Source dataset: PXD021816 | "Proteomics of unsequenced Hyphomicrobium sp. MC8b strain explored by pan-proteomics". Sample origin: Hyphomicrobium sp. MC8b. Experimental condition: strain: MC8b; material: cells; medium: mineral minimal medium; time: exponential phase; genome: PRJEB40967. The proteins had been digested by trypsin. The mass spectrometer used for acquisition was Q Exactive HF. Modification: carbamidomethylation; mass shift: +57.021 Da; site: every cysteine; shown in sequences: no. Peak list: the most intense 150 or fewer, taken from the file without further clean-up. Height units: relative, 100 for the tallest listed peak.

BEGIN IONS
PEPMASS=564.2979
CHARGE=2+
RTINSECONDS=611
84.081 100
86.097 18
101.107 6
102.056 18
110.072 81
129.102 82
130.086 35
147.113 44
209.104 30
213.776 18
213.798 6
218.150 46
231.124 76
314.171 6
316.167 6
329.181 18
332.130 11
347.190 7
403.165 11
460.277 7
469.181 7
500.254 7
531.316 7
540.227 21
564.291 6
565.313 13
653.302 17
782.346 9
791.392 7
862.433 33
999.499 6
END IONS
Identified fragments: none made
Sequences that fit: unidentified
Observed mass: 1126.581 Da